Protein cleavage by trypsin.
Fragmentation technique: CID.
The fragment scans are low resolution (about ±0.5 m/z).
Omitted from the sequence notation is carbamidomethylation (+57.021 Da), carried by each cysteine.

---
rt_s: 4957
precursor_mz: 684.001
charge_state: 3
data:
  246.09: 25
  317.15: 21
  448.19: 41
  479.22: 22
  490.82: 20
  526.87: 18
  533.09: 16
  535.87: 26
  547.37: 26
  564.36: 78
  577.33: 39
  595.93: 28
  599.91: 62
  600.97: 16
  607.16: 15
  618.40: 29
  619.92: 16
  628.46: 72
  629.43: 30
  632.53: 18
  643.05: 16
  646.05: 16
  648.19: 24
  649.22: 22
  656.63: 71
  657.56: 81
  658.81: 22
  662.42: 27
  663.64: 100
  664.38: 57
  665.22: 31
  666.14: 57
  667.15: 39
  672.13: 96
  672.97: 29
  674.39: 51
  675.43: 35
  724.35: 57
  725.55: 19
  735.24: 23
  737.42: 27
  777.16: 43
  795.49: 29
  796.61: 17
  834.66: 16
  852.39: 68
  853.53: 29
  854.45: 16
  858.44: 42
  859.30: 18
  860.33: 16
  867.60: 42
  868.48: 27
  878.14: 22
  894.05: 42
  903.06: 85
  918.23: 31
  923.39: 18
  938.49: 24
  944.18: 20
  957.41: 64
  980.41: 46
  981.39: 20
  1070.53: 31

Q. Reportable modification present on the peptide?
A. No.

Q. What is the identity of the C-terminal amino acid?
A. Arginine, symbol R.

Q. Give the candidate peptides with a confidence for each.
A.
  NTVEDEAVVLGAGAFEMAAR [0.99]

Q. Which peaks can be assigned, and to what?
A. b14++ at 663.64, b18++ at 903.06, b11++ at 564.36, b13++ at 628.46, y8 at 852.39, b9 at 957.41, b12++ at 599.91, y6 at 724.35, y10 at 980.41, b18-H2O++ at 894.05, b8 or b17-H2O++ at 858.44, b17++ at 867.60, y4 at 448.19, y5 at 577.33, b10 at 1070.53, y18++ at 918.23, y8 iso1 at 853.53, y7 or y16-NH3++ at 795.49, b15++ or y15-H2O++ at 737.42, b10++ at 535.87, y11++ at 547.37, y2 at 246.09, b19++ at 938.49, y3 at 317.15, y10++ at 490.82, y10 iso1 at 981.39, y6 iso1 at 725.55, y9 at 923.39, b10-H2O++ at 526.87